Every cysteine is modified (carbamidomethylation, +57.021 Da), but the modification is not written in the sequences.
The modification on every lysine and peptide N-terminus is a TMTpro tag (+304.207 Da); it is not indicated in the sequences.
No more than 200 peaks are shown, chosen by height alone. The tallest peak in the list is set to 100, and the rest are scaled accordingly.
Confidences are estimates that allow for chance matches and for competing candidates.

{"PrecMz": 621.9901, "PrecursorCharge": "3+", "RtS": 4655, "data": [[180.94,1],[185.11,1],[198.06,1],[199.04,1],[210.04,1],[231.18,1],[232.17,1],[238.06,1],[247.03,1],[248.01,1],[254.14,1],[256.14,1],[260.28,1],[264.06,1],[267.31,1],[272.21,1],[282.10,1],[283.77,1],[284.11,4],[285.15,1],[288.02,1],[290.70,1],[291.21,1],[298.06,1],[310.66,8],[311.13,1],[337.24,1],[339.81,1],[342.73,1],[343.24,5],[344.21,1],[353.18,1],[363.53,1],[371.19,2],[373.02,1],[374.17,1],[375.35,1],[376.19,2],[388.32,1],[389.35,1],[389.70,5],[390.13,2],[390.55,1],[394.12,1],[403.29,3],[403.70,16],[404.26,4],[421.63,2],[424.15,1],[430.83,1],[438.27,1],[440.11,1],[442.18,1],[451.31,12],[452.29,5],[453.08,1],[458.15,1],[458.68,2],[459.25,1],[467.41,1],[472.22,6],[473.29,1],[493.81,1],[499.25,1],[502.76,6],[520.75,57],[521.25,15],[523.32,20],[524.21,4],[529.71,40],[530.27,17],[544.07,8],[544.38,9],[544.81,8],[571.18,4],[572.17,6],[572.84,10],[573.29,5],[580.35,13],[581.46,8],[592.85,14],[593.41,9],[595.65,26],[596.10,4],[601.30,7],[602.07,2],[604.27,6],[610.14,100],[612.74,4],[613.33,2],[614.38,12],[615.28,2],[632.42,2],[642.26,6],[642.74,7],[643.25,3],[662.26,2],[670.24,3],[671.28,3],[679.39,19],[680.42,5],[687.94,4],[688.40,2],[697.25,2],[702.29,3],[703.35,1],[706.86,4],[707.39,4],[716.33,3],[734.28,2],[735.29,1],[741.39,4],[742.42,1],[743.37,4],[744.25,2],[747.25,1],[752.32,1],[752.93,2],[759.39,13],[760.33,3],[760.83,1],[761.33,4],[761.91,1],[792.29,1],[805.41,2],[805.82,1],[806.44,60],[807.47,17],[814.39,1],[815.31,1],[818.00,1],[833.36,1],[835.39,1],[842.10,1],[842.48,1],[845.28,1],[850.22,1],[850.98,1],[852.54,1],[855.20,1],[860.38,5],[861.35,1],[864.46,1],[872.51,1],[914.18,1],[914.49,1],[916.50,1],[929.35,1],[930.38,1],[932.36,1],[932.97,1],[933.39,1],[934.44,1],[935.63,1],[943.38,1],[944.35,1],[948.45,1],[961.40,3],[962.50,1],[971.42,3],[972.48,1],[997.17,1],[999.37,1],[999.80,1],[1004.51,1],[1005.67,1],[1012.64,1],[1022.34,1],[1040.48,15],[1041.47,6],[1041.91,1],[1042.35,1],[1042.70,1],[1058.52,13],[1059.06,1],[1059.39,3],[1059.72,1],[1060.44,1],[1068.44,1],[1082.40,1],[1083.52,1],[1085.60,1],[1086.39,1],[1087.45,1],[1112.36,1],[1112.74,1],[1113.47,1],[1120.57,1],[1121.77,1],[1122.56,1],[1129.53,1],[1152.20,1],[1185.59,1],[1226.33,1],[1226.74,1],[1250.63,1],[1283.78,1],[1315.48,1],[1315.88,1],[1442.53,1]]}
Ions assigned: b3 2+ 310.66, y3 343.24, b1 376.19, b4 2+ 403.70, y4 472.22, y4 M+1 473.29, y10-H2O 2+ 520.75, b2 523.32, b2 M+1 524.21, y10 2+ 529.71, b7-H2O 2+ 544.38, b8-H2O 2+ 572.84, y5 601.30, y12 2+ 671.28, b10-H2O 2+ 687.94, y6 702.29, y6 M+1 703.35, y7-H2O 741.39, y7-H2O M+1 742.42, y7 759.39, y7 M+1 760.33, b11 2+ 761.33, b4 806.44, b4 M+1 807.47, y8 860.38, y8 M+1 861.35, y9 961.40, y9 M+1 962.50, y10-H2O 1040.48, y10-H2O M+1 1041.47, y10 1058.52
ID: AFPWPTTGTEEPAR (prob. 0.99)
Modifications: only the fixed ones
Molecular formula: C79[13C]7H127N19[15N]2O25
Calculated monoisotopic mass: 1862.9488 Da
Share of listed intensity explained: 43%
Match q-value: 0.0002
Protein match: ATP-grasp domain-containing protein (KY5_4723, A0A291QDG3)
Residues: 70-83
Organism: Streptomyces formicae
Measured neutral mass: 1862.948 Da
Order taken from the database: P12-R14

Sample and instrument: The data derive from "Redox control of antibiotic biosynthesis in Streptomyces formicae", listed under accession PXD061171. Sampled organism(s): Streptomyces formicae. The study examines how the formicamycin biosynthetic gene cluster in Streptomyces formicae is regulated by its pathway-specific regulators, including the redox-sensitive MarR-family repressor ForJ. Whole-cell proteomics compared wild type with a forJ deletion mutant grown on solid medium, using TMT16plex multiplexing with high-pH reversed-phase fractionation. Recorded for this sample: material: whole-cell biomass; medium: SFM agar; time: 5 days growth. Digest: trypsin. The measurements used Orbitrap Eclipse as the mass spectrometer and CID for fragmentation. Fragment masses are of low resolution, good to about 0.5 m/z.